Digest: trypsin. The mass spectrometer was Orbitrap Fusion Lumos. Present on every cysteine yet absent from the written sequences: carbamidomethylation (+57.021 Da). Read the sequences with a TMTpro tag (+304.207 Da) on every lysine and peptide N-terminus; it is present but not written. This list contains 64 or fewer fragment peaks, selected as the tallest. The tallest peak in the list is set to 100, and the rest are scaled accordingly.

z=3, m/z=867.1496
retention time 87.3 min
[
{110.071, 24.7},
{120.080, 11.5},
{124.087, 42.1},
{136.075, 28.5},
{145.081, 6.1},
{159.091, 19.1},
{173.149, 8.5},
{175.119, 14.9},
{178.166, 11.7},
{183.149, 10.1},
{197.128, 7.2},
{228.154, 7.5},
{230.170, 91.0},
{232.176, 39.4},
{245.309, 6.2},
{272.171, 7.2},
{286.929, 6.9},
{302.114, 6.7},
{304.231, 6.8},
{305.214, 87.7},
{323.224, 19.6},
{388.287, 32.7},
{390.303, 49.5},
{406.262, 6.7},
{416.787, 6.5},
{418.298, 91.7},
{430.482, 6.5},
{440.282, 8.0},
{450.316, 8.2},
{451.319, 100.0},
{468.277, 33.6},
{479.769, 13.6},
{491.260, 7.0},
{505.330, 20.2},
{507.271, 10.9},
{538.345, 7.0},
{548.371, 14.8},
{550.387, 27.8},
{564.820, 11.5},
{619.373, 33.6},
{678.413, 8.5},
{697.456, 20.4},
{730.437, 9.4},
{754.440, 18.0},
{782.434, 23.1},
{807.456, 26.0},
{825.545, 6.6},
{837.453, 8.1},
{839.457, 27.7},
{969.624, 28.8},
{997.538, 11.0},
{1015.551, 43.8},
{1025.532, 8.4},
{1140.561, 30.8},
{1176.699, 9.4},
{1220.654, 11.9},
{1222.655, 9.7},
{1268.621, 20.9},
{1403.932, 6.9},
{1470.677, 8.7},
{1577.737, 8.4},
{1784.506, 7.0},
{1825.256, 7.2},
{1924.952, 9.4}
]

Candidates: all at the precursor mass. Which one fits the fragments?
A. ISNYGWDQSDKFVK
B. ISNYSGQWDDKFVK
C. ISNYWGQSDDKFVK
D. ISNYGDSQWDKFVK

Select A (ISNYGWDQSDKFVK). The b and y ions that match come to 13 for A, 9 for B, 9 for C and 10 for D.

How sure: 99%
Fragment annotation: immonium F (120.08) | immonium Y (136.08) | immonium W (159.09) | int WD (302.11) | cleaved tag (305.21) | a1 (390.30) | b1 (418.30) | y1 (451.32) | b2 (505.33) | y2 (550.39) | b3 (619.37) | y3 (697.46) | y7^2+ (730.44) | a4 (754.44) | b4 (782.43) | b5 (839.46) | a6 (997.54) | b6 (1025.53) | b7 (1140.56) | b8 (1268.62) | b10 (1470.68)